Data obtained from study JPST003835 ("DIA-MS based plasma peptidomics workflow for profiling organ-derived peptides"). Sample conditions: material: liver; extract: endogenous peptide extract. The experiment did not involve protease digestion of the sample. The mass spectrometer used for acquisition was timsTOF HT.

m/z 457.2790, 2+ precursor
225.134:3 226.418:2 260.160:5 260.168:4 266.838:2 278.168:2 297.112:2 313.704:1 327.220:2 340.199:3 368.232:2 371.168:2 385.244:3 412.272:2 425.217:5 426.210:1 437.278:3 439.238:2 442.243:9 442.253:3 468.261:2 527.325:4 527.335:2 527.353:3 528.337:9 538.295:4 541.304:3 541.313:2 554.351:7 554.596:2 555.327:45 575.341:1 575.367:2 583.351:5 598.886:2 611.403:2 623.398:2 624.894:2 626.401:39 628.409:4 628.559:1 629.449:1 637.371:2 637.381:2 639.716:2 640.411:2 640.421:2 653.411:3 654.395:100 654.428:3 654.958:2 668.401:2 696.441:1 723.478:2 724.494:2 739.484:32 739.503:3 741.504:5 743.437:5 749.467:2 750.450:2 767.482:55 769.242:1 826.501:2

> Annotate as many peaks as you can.
260.160: y(2) +LQ; 743.437: y(6); 442.243: b(4); 555.327: b(5) +I; 278.168: b(5) 2+; 654.395: b(6) +V; 767.482: b(7) +L; 425.217: b(4)-NH3; 538.295: b(5)-NH3; 637.371: b(6)-NH3; 749.467: b(7)-H2O; 750.450: b(7)-NH3; 527.335: a(5); 626.401: a(6); 739.484: a(7)

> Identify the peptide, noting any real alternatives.
AVRDIVLQ
Match probability: 99%